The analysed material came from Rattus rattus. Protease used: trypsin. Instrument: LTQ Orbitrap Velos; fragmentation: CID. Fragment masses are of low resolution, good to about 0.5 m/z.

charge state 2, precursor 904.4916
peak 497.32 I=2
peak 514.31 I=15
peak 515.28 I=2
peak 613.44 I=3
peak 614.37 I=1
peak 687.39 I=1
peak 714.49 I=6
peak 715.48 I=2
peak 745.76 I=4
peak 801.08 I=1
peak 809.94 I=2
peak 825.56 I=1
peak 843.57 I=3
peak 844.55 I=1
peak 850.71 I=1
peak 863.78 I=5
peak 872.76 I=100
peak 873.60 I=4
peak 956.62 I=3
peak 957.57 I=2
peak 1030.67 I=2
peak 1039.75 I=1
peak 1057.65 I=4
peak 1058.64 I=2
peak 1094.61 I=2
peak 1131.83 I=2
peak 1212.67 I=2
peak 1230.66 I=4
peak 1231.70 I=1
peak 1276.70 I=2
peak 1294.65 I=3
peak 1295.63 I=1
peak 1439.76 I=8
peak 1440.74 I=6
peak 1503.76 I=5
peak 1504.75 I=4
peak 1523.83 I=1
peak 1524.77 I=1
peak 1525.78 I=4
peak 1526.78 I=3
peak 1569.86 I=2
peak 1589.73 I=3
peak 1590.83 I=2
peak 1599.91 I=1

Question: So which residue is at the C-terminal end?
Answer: The residue is arginine (R).

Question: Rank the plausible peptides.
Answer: [Acetyl]-M[Oxidation]EK[iTRAQ8plex]TLETVPLER
Confidence: 0.99

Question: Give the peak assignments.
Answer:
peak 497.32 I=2 none
peak 514.31 I=15 y4
peak 515.28 I=2 y4 13C
peak 613.44 I=3 y5
peak 614.37 I=1 y5 13C
peak 687.39 I=1 none
peak 714.49 I=6 y6
peak 715.48 I=2 y6 13C
peak 745.76 I=4 y10^2+
peak 801.08 I=1 none
peak 809.94 I=2 none
peak 825.56 I=1 none
peak 843.57 I=3 y7
peak 844.55 I=1 y7 13C
peak 850.71 I=1 none
peak 863.78 I=5 none
peak 872.76 I=100 none
peak 873.60 I=4 none
peak 956.62 I=3 y8
peak 957.57 I=2 y8 13C
peak 1030.67 I=2 none
peak 1039.75 I=1 none
peak 1057.65 I=4 y9
peak 1058.64 I=2 y9 13C
peak 1094.61 I=2 b6
peak 1131.83 I=2 none
peak 1212.67 I=2 none
peak 1230.66 I=4 none
peak 1231.70 I=1 none
peak 1276.70 I=2 b8-H2O
peak 1294.65 I=3 b8
peak 1295.63 I=1 b8 13C
peak 1439.76 I=8 none
peak 1440.74 I=6 none
peak 1503.76 I=5 none
peak 1504.75 I=4 none
peak 1523.83 I=1 none
peak 1524.77 I=1 none
peak 1525.78 I=4 none
peak 1526.78 I=3 none
peak 1569.86 I=2 none
peak 1589.73 I=3 none
peak 1590.83 I=2 none
peak 1599.91 I=1 none

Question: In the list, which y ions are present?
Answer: y4, y5, y6, y7, y8, y9 and y10.

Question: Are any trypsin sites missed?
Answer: The enzyme failed to cut after K3, giving a count of 1.

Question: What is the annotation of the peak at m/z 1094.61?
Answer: The peak at m/z 1094.61 belongs to b6, i.e. the first 6 residues (MEKTLE), charge 1+.

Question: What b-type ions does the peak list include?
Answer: b6 and b8.